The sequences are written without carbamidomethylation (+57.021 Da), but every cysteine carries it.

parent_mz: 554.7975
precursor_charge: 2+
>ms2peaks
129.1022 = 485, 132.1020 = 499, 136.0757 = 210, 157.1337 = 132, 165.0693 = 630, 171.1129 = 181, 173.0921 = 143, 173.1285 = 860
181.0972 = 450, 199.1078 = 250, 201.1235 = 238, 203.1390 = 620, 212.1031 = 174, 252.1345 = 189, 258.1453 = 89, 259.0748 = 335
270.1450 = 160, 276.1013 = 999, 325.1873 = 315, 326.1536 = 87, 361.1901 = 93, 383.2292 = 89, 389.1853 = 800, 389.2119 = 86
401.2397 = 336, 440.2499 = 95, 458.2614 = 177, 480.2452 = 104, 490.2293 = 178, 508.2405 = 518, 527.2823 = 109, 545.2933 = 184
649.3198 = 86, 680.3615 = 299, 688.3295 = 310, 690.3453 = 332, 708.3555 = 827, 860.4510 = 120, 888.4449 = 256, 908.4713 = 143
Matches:
#1 SIKESYPTAL: firm
Mods: none | Molecular formula: C50H81N11O17 | Theoretical neutral mass: 1107.5812 Da | Precursor error: -0.7 ppm | Backbone bonds with an ion: 6 of 9 | Source protein: ATP synthase F(0) complex subunit B2, mitochondrial (asb-2, Q19126) | Location: 215-224 | Measured neutral mass: 1107.580 Da | Peptide ends: one end was not made by the enzyme | Stretches of unproven order: S1-I2, K3-E4, P7-T8
Explained peaks: 132.1020 y1, 136.0757 Y immonium, 171.1129 int(PT-CO), 173.0921 int(TA), 173.1285 a2, 181.0972 int(PT-H2O), 199.1078 int(PT), 201.1235 b2, 203.1390 y2, 252.1345 int(PTA-H2O), 258.1453 int(KE), 270.1450 int(PTA), 383.2292 y4-H2O, 401.2397 y4, 440.2499 b4-H2O, 458.2614 b4, 480.2452 b9-H2O++, 508.2405 int(KESY), 527.2823 b5-H2O, 545.2933 b5, 680.3615 a6, 690.3453 b6-H2O, 708.3555 b6, 888.4449 b8-H2O, 908.4713 y8

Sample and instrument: Species: Caenorhabditis elegans. Recorded for this sample: strain: syp-4::ha(ie29); gfp::cosa-1(meIs8); genotype: HA-tagged SYP-4, GFP-tagged COSA-1; material: meiotic nuclei from germline; time: young adult (48 hours after L1); medium: peptone-enriched nematode growth medium with E. coli OP50; treatment: bait: anti-HA antibody (SYP-4::HA); extract: anti-HA immunoprecipitation, in-gel digestion. Cleaved with chymotrypsin.